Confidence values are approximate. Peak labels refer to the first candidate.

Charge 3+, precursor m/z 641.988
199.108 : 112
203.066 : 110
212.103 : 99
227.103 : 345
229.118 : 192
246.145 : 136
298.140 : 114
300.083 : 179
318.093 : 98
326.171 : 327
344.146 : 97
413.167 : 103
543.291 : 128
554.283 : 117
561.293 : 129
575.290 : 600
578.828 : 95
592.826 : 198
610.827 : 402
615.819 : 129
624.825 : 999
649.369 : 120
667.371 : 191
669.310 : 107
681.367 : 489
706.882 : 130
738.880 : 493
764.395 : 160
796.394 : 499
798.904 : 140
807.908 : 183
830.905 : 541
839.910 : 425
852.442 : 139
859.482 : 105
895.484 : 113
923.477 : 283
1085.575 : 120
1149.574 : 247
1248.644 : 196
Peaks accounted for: 199.11 = internal-PE-CO, 203.07 = internal-DS, 227.10 = internal-PE, 229.12 = y2-NH3, 246.15 = y2, 298.14 = internal-APE, 300.08 = internal-DDS-H2O, 318.09 = internal-DDS, 326.17 = internal-PEV, 344.15 = internal-LDD, 554.28 = internal-PEVLD, 575.29 = b10++, 615.82 = b11-H2O++, 624.83 = b11++, 669.31 = internal-PEVLDD, 681.37 = b12++, 738.88 = b13++, 796.39 = b14++, 830.91 = b15-H2O++, 839.91 = b15++, 852.44 = b7, 859.48 = b8-CH4SO, 895.48 = a8, 923.48 = b8, 1085.58 = b10-CH4SO, 1149.57 = b10, 1248.64 = b11
Rank 1: VGTKRYM[+15.9949]APEVLDDSIN, high
PTMs: oxidation on M7; Formula: C82H134N22O29S; Bond coverage: 8 of 16; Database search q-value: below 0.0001; Protein match: TGF-beta receptor type-1 (Tgfbr1, Q64729); Protein positions: 373-389; Protein's organism: Mus musculus; Observed mass: 1922.942 Da; Order taken from the database: V1-M7, P9-E10, I16-N17

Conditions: Take into account that no protease digestion was applied to these peptides. The instrument was Q Exactive.